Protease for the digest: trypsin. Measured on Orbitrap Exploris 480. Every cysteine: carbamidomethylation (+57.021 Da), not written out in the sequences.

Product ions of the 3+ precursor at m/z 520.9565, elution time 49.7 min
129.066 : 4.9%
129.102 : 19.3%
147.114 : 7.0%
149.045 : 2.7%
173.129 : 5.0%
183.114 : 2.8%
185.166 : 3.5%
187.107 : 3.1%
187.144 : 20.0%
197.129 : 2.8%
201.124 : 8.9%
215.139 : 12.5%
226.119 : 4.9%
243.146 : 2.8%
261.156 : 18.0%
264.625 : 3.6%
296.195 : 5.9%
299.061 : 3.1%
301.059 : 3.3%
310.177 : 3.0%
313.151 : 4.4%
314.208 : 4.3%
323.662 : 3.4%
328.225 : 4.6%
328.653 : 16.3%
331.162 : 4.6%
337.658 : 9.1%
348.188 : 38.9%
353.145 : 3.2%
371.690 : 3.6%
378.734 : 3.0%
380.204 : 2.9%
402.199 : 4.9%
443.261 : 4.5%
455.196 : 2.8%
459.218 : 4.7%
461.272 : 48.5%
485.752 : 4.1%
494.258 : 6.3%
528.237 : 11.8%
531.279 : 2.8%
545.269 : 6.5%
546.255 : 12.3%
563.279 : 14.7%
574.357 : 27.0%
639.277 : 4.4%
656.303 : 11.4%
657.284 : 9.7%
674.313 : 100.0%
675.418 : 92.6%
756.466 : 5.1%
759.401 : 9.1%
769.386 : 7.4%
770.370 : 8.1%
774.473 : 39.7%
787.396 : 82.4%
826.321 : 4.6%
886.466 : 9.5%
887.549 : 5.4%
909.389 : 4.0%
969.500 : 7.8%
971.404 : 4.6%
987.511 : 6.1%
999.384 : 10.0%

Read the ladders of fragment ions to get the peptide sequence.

At charge 3+, a precursor m/z of 520.9565 gives a neutral mass of 1559.848 Da.

The y ladder begins at 19.018 (water plus a proton) and is read from the C-terminus:
y1 147.114: +128.096 = K
y2 261.156: +114.042 = N
y3 348.188: +87.032 = S
y4 461.272: +113.084 = L/I
y5 574.357: +113.085 = L/I
y7 774.473: +200.116 = possibly L/I + S, or T + V (order not shown)
y8 887.549: +113.076 = L/I
From the end of the y ladder to the whole peptide (MH+): 673.31 = residues not identified by this step

Series: b; read from: N-terminus; start: a proton (1.007):
b? 402.199: +401.192 = residues not identified by this step
b? 459.218: +57.019 = G
b? 546.255: +87.037 = S
b? 674.313: +128.058 = Q
b? 787.396: +113.083 = L/I
b? 886.466: +99.070 = V
b? 987.511: +101.045 = T

Result: [gap 401.192]GSQLVTLLSNK, incomplete where a mass is shown. L stands for leucine or isoleucine, which have the same mass.

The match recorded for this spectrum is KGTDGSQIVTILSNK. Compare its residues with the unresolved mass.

Gap 401.192 -> KGTD (401.191)
Its calculated mass is 1559.852 Da, and the precursor gives 1559.848.

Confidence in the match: 99%
Annotation:
ion	m/z
y1-18	129.102
y1	147.114
internal VT-28	173.129
internal VT-18	183.114
internal TI-28	187.144
internal TI-18	197.129
internal VT	201.124
internal TI	215.139
y2-18	243.146
y2	261.156
b6-18^2+	264.625
internal IVT-18	296.195
internal IVT	314.208
internal TIL	328.225
b7-18^2+	328.653
y3-17	331.162
b7^2+	337.658
y3	348.188
y7-18^2+	378.734
b4	402.199
y4-18	443.261
b5	459.218
y4	461.272
b10-17^2+	485.752
b10^2+	494.258
b6-18	528.237
b6	546.255
y5	574.357
b7-18	656.303
b7-17	657.284
b7	674.313
y7-18	756.466
a8	759.401
b8-18	769.386
b8-17	770.370
y7	774.473
b8	787.396
b9	886.466
y8	887.549
b10-18	969.500
b10	987.511